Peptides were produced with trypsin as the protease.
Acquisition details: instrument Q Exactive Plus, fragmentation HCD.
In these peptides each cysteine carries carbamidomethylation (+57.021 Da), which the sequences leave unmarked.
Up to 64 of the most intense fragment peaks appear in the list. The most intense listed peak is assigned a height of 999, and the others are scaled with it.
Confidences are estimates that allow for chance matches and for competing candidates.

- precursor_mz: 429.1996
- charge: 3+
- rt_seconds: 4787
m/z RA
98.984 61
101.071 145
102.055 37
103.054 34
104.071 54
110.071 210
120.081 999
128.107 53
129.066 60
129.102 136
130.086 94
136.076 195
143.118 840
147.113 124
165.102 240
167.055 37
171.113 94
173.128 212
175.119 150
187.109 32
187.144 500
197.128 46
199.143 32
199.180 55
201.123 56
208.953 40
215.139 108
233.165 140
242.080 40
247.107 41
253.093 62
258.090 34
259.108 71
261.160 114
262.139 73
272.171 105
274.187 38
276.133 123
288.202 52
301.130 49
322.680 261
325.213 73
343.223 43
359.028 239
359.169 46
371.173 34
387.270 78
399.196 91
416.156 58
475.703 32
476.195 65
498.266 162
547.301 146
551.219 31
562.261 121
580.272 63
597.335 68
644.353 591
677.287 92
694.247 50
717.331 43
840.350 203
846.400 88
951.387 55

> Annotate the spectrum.
147.113 -> y1 +K, 262.139 -> y2 +D, 399.196 -> y3 +H, 562.261 -> y4 +Y, 677.287 -> y5 +D, 840.350 -> y6 +Y, 171.113 -> b2 +GI, 129.102 -> y1-18, 130.086 -> y1-17, 951.387 -> y7-17, 475.703 -> y7-18(2+), 476.195 -> y7-17(2+), 143.118 -> a2, 416.156 -> int. DYH, 101.071 -> Imm-Q, 110.071 -> Imm-H, 120.081 -> Imm-F, 136.076 -> Imm-Y

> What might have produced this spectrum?
1) GIFQYDYHDK 0.99